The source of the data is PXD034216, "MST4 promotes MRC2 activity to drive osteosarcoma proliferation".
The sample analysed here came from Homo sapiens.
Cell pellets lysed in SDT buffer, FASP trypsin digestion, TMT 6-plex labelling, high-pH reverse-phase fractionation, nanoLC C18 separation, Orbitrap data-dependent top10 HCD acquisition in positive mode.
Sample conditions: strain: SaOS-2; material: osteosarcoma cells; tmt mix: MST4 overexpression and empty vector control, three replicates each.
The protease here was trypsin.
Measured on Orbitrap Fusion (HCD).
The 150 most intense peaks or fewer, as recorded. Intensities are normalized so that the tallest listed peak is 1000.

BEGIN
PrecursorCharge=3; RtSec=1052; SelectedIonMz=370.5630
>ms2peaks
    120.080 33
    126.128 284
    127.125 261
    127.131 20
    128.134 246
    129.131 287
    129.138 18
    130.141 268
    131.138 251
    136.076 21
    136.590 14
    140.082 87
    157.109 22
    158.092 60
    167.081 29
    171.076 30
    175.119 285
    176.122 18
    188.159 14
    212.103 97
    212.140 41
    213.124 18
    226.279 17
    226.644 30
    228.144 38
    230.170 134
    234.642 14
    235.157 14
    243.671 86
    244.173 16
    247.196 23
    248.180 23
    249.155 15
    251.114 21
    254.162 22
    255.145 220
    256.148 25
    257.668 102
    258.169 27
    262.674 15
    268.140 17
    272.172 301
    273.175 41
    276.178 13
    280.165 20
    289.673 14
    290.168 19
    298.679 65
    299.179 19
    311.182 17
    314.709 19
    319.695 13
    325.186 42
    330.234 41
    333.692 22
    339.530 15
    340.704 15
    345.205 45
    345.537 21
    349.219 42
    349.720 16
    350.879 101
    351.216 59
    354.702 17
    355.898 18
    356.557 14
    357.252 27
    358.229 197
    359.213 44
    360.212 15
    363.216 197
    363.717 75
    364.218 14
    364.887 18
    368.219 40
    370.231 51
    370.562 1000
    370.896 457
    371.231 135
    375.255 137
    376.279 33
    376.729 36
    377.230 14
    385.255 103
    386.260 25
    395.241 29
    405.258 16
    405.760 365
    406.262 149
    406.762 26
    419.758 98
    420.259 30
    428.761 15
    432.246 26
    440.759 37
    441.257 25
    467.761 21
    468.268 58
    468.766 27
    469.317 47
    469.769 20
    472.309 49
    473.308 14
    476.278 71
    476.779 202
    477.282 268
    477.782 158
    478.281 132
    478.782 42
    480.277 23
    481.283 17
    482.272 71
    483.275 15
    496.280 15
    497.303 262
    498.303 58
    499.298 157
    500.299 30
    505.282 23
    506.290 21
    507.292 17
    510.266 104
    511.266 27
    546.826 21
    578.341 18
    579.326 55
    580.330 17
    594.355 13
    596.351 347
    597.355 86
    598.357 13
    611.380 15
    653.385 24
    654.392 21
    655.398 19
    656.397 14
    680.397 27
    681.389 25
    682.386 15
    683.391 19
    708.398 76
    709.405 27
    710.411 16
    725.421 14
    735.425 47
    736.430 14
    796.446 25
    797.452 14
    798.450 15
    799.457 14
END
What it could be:
- [+229.1629]-QRPNLPR (confidence 0.99)
Molecular formula: C45[13C]4H85N16[15N]O12; Bond coverage: 6 of 6; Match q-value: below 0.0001; Order not shown by the fragments: none
Peaks accounted for:
126.13	reporter
127.13	reporter
127.13	reporter
128.13	reporter
129.13	reporter
129.14	reporter
130.14	reporter
131.14	reporter
136.59	y2++
157.11	y1-H2O
158.09	y1-NH3
175.12	y1
176.12	y1 isotope
212.10	PN internal
230.17	whole tag
249.16	b2-NH3++
254.16	y2-H2O
255.15	y2-NH3
256.15	y2-NH3 isotope
257.67	b2++
258.17	b2++ isotope
272.17	y2
273.18	y2 isotope
290.17	y5-NH3++
298.68	y5++
299.18	y5++ isotope
325.19	PNL internal
330.23	a1
354.70	b4-NH3++
358.23	b1
363.22	b4++
363.72	b4++ isotope
364.22	b4++ 2nd isotope
364.89	p-NH3+++
368.22	y6-NH3++
370.56	p+++
370.90	p+++ isotope
371.23	p+++ 2nd isotope
376.73	y6++
377.23	y6++ isotope
385.26	y3
386.26	y3 isotope
419.76	b5++
420.26	b5++ isotope
482.27	y4-NH3
483.28	y4-NH3 isotope
497.30	b2-NH3
498.30	b2-NH3 isotope
499.30	y4
500.30	y4 isotope
579.33	y5-NH3
580.33	y5-NH3 isotope
594.36	b3-NH3
596.35	y5
597.36	y5 isotope
598.36	y5 2nd isotope
611.38	b3
708.40	b4-NH3
709.41	b4-NH3 isotope
710.41	b4-NH3 2nd isotope
725.42	b4
735.43	y6-NH3
736.43	y6-NH3 isotope